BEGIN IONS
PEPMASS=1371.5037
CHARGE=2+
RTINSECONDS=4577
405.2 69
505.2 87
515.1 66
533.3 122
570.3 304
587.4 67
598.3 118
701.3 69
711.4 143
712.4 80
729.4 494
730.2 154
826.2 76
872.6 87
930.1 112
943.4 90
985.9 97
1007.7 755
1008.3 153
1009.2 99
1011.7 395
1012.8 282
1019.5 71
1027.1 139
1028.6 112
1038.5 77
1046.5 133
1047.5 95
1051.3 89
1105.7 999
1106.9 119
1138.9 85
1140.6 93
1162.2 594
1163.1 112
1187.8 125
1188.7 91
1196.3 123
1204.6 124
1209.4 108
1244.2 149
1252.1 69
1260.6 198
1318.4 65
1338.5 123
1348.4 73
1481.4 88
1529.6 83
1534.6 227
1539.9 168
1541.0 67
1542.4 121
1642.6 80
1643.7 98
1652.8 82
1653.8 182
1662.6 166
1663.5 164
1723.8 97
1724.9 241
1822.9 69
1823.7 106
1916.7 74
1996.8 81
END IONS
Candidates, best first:
* SC(cam)GDLPVPGGC(cam)GSEC(cam)HEGC(cam)VC(cam)DEGF: confident, 98%
Theoretical neutral mass: 2740.9921 Da
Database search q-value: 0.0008
Source protein: IgGFc-binding protein (FCGBP, Q9Y6R7)
Location: 1152-1176
Protein's organism: Homo sapiens
Measured neutral mass: 2740.993 Da
Peak annotations: 505.2 a5, 515.1 b5-H2O, 533.3 b5, 701.3 a7, 711.4 b7-H2O, 712.4 b7-H2O isotope, 729.4 b7, 730.2 b7 isotope, 826.2 b8, 943.4 y8, 1007.7 y18++, 1105.7 y20++, 1162.2 y21++, 1209.4 y10, 1260.6 b23++, 1642.6 y14, 1643.7 y14 isotope, 1652.8 b16-H2O, 1916.7 y17

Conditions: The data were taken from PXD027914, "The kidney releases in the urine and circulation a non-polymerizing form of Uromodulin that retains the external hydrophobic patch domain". The material is from Homo sapiens. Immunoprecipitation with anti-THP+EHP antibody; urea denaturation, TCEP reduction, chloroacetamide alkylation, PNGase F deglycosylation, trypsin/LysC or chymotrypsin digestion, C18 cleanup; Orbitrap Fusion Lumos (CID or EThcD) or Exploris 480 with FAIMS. Sample conditions: method: Orbitrap Fusion Lumos, chymotrypsin digest, CID. The protease here was chymotrypsin. Fragmentation = CID. Fragment m/z values are accurate only to about 0.5.